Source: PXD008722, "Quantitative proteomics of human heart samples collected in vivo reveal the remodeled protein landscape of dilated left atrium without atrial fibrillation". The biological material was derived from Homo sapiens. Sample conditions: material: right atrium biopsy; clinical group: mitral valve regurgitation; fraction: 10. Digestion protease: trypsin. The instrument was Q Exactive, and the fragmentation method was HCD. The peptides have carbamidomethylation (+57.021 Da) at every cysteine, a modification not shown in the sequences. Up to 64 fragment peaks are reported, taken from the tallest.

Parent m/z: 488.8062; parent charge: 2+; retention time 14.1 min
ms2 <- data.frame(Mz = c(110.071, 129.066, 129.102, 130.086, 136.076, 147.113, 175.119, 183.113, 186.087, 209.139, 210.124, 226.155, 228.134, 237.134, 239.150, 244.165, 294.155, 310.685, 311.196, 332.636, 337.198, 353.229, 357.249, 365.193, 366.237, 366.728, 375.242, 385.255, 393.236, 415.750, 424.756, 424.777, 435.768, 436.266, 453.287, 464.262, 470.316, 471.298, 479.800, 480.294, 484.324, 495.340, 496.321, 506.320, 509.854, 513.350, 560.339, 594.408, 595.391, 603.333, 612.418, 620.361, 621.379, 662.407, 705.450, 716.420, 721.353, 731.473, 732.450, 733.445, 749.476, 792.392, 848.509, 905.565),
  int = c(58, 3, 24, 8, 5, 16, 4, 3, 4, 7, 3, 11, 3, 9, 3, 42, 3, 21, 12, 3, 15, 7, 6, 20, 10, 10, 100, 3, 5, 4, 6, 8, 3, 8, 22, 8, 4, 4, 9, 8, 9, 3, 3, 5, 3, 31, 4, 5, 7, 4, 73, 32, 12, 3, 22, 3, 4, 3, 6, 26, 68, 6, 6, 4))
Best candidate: AGVHVRIPK
ID confidence: 0.99
Theoretical neutral mass: 975.5978 Da
Intensity explained: 85%
Cleavages seen: 8 of 8
Source protein: Creatine kinase S-type, mitochondrial (CKMT2, P17540)
Residues: 327-335
Taxon: Homo sapiens
Stretches of unproven order: none
What each peak is:
375.242 y6^2
612.418 y5
749.476 y6
110.071 Imm-H
244.165 y2
620.361 b6
513.350 y4
733.445 b7
129.102 y1-H2O
705.450 a7
453.287 y8^2
310.685 b6^2
365.193 b4
147.113 y1
337.198 a4
226.155 y2-H2O
366.728 y6-NH3^2
237.134 int. VH
479.800 precursor-H2O^2
130.086 y1-NH3
424.777 y7^2
464.262 b5
480.294 precursor-NH3^2
436.266 a5
595.391 y5-NH3
209.139 int. VH-CO
357.249 y3
732.450 y6-NH3
506.320 int. HVRI
393.236 int. HVR
415.750 b8^2
905.565 y8
603.333 b6-NH3
294.155 int. GVH
129.066 b2
716.420 b7-NH3
210.124 b3-H2O
228.134 b3
495.340 y4-H2O
496.321 y4-NH3